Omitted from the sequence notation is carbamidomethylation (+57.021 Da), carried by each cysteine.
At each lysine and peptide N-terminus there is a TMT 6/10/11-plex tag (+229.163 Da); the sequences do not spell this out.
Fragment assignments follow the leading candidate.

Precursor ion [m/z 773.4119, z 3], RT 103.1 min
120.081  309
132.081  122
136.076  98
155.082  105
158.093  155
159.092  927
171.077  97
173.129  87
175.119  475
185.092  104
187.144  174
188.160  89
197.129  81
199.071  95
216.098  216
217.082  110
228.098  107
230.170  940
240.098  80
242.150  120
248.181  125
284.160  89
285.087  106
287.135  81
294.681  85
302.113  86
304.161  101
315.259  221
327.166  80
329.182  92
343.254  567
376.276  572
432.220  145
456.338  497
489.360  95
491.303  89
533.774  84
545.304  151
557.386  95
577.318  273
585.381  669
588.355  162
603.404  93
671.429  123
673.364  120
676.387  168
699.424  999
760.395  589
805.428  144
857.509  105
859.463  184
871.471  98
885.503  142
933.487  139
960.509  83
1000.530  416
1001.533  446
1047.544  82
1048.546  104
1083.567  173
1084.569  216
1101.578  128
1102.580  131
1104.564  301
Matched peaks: 175.12: y_1 +R, 304.16: y_2 +E, 432.22: y_3 +Q, 545.30: y_4 +L, 673.36: y_5 +Q, 760.40: y_6 +S, 859.46: y_7 +V, 960.51: y_8 +T, 1047.54: y_9 +S, 1104.56: y_10 +G, 343.25: b_1 +L, 456.34: b_2 +L, 585.38: b_3 +E, 699.42: b_4 +N, 885.50: b_5 +W, 1000.53: b_6 +D, 1101.58: b_7 +T, 158.09: y_1-NH3, 287.14: y_2-NH3, 1083.57: b_7-H2O, 315.26: a_1, 557.39: a_3, 671.43: a_4, 857.51: a_5, 199.07: internal-DT-H2O, 216.10: internal-SQ, 217.08: internal-DT, 242.15: internal-QL, 302.11: internal-WD, 329.18: internal-SQL, 159.09: immonium W, 230.17: tag ion, 1001.53: b_6 isotope, 1048.55: y_9 isotope, 1084.57: b_7-H2O isotope, 1102.58: b_7 isotope
Suggested sequence: LLENWDTLGSTVSQLQER (confidence 0.99)
Monoisotopic mass: 2317.2117 Da | Error: +0.9 ppm | Explained intensity: 72% | Bonds covered: 17 of 17 | Source protein: Apolipoprotein A-I (Apoa1, Q00623) | Protein positions: 69-86 | Neutral mass: 2317.214 Da | Order not fixed by the main ion series: none

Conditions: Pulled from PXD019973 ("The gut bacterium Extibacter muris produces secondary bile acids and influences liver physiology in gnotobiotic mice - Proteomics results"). Sample: Mus musculus. Sample conditions: material: liver. Proteolysis was carried out with trypsin. Acquired on Q Exactive HF.